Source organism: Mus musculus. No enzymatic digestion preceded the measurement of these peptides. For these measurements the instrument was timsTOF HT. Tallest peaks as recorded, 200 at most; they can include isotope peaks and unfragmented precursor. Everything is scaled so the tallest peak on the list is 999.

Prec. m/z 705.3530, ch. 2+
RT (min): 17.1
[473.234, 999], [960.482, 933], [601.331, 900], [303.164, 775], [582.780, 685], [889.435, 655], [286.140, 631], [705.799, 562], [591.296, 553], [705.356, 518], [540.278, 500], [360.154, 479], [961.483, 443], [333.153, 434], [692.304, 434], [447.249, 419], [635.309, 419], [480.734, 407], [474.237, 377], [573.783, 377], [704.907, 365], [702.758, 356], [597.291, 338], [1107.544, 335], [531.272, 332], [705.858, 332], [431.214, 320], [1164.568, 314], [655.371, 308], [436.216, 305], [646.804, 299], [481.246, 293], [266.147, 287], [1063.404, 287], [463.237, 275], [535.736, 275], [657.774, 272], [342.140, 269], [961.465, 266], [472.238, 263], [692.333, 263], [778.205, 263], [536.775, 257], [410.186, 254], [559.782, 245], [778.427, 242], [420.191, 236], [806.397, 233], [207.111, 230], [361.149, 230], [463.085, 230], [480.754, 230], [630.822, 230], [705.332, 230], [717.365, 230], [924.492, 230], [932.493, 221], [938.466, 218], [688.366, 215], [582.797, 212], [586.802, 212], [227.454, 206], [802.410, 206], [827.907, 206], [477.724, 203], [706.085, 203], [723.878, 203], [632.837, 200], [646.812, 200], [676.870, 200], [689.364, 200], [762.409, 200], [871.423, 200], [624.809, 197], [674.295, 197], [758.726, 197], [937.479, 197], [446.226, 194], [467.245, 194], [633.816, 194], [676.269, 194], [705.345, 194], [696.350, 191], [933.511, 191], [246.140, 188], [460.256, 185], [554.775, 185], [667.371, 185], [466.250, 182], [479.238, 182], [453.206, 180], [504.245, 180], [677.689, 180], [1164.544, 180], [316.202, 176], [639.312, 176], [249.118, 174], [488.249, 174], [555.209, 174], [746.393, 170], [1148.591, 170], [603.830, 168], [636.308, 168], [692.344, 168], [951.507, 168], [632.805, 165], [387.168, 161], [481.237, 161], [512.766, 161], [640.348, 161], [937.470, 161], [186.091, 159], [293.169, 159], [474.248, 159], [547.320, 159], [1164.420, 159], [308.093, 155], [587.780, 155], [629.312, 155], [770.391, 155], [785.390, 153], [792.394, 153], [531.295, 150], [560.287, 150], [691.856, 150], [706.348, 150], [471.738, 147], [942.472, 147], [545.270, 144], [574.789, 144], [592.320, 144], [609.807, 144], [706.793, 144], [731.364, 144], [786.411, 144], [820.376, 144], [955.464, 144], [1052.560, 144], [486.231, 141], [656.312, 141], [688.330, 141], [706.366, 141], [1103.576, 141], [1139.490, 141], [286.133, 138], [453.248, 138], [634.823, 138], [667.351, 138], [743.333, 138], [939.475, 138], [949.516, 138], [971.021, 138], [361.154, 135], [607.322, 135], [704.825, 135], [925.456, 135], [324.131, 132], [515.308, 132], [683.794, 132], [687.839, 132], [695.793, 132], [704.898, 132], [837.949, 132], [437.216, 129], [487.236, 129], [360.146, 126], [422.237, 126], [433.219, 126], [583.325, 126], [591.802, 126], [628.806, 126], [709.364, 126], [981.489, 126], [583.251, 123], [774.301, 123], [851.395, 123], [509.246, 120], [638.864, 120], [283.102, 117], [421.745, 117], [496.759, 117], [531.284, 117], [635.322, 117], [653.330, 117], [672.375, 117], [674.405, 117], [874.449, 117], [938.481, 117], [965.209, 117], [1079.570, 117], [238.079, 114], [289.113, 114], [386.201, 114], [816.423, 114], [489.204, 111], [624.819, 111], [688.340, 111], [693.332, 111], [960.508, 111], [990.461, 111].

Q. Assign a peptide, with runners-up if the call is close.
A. SSGQLKSGGSAFGQV (prob. 0.99)

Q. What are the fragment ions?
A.
y2	246.140
y3	303.164
y10	937.470
b4	360.154
b5	473.234
b6	601.331
b7	688.366
b9	802.410
b10	889.435
b11	960.482
b11(2+)	480.734
b12	1107.544
b13	1164.568
b13(2+)	582.780
b14(2+)	646.812
y3-17	286.140
y5-17	504.245
y13-17(2+)	609.807
y14-17(2+)	653.330
b4-18	342.140
b6-18	583.325
b9-17	785.390
b10-18	871.423
b10-18(2+)	436.216
b11-18	942.472
b11-18(2+)	471.738
b12-18(2+)	545.270
b13-18(2+)	573.783
precursor-18(2+)	696.350
precursor(2+)	705.356
internal-SGGS	289.113
internal-FGQ	333.153
internal-SGQL	386.201
b4 iso1	361.154
b5 iso1	474.237
b11(2+) iso1	481.237
precursor(2+) iso1	705.858
precursor(2+) iso2	706.366
y10 iso1	938.481
b11 iso1	961.483

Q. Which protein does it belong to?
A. Svs2 protein (Semg1, Q3B802), residues 120 to 134 (shared; other genes: 1).

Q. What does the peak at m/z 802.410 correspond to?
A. Ion b9 is the peak at m/z 802.410: the first 9 residues (SSGQLKSGG), charge 1+.

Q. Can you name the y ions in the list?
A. y2, y3 and y10.